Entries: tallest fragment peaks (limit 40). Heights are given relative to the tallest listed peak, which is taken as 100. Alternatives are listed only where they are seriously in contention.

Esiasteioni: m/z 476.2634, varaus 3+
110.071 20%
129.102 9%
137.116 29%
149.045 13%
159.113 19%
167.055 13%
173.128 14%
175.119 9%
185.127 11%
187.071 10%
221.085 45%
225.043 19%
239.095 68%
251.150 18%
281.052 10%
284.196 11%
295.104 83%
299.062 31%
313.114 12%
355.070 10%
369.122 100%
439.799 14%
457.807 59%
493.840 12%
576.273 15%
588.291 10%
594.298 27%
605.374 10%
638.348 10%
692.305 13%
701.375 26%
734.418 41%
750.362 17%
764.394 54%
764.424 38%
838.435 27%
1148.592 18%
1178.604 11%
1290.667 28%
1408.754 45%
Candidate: K(+8.01)AEQEVEQWK(+8.01)K(+8.01) (prob. 0.65)
Peaks accounted for: 137.116: y1-H2O | 594.298: b5 | 605.374: y4 | 734.418: y5 | 1290.667: y10

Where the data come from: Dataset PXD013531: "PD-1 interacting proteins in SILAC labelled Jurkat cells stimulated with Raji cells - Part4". The sample is from Homo sapiens. The study identifies proteins that interact with PD-1 in Jurkat T cells expressing Twin-Strep-tagged PD-1 after contact with SILAC heavy-labelled Raji B cells, expressing or lacking PD-L1, that present the superantigen SEE. Cells were analysed before stimulation and after 2 min of stimulation, in three independent replicates. The proteins underwent trypsin digestion. Which instrument? Orbitrap Fusion Lumos. The peak lists were processed by MaxQuant, which moves fragments of known charge to their 1+ m/z.